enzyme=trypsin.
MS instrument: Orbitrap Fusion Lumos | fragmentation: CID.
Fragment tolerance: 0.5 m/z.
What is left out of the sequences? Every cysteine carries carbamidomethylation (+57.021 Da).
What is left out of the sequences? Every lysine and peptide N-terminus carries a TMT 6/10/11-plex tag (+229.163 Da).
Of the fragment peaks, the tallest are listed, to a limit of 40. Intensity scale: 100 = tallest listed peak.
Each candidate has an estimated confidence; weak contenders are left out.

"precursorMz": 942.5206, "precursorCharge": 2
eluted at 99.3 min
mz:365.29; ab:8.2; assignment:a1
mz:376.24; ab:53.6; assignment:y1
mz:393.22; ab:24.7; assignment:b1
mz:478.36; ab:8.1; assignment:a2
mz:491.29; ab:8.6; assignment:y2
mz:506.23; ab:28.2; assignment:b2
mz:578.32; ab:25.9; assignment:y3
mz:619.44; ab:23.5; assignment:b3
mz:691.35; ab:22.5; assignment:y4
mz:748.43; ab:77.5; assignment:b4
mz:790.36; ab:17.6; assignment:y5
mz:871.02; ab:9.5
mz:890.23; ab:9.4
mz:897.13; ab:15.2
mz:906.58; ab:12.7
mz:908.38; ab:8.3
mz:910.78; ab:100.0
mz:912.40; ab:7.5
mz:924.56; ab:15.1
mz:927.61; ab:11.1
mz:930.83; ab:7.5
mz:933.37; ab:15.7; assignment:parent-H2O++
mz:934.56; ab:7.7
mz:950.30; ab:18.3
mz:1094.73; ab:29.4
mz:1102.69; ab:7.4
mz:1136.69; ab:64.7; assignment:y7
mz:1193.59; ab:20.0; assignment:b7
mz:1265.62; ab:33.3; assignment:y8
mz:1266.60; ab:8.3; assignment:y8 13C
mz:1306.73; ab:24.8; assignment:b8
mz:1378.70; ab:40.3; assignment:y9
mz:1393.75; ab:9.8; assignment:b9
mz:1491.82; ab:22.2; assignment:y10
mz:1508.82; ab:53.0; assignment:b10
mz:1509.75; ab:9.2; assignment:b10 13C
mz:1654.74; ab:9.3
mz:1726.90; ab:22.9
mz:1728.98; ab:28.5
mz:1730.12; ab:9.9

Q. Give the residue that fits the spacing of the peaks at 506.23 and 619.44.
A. The gap comes to 113.21. The residue that fits is leucine or isoleucine (L/I), residue mass 113.08.

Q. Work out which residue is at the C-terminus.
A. Lysine (K).

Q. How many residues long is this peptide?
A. Number of residues: 11.

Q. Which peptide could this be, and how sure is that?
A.
  YILEWCVLSDK - 99%

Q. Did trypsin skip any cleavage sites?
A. Zero.